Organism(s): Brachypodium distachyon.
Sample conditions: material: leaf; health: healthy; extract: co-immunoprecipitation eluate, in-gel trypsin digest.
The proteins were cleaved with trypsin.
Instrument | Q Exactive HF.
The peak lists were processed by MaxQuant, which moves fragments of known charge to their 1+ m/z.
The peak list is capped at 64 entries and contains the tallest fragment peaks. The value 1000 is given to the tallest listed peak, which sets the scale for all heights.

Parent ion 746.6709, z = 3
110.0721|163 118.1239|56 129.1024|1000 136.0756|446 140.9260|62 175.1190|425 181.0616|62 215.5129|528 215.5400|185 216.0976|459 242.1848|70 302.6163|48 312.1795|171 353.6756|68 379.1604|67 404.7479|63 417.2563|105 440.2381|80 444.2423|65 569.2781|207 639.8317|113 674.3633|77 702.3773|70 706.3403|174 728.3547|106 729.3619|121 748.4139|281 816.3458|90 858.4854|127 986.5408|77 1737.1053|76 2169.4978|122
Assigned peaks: 175.1190 = y1+; 312.1795 = y2+; 440.2381 = y3+; 569.2781 = y4+; 706.3403 = y5+; 353.6756 = y5++; 816.3458 = y13++; 242.1848 = b2+; 444.2423 = b4+; 110.0721 = imm. H; 136.0756 = imm. Y
Sequence: KLSDYGQDYGYNQHEQHR
Est. probability: 0.90
Modifications: none | Theoretical neutral mass: 2236.9886 Da | Bonds covered: 8 of 17 | Source protein: RRM domain-containing protein (LOC100845610, I1I319) | Location: 400-417 | Neutral mass: 2236.991 Da